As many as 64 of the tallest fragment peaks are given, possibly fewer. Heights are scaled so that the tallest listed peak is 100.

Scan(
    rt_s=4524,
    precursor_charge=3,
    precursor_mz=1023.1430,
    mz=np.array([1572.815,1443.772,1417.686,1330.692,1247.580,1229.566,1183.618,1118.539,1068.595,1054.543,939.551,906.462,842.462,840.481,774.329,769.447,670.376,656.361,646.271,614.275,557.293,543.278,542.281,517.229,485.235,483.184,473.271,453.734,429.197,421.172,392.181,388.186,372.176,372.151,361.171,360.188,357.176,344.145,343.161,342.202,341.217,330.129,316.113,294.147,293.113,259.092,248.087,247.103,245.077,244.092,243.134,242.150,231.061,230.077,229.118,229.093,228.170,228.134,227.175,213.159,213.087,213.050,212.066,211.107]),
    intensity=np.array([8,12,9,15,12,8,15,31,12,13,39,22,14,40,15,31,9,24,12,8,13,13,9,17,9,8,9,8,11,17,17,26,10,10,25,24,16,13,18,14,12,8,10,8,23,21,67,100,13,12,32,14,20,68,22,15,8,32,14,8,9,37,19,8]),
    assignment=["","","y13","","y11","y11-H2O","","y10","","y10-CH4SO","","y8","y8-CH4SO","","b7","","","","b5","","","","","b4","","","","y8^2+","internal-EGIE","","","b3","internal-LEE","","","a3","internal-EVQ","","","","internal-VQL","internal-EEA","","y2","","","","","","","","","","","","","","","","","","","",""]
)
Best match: [Gln->pyro-Glu]-QYLEEAGMEVQLFEGIEPDPSVETVM[Oxidation]K, fairly confident
Modifications: cyclisation to pyroglutamate on the N-terminus and oxidation on M26
Molecular formula: C135H207N29O48S2
Precursor mass error: -0.6 ppm
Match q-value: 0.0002
Species: Roseburia intestinalis
Neutral mass: 3066.407 Da
Residues the ladder does not order: Q1-L3, A6-G7, M8-E14, G15-I16, P18-D19, P20-V25, M26-K27

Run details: Species: Roseburia intestinalis L1-82. Recorded for this sample: strain: L1-82; genome: PRJNA30005; medium: YCFA with 0.5% glucose; time: mid-exponential phase. Digestion enzyme: trypsin. Instrument: Q Exactive, HCD.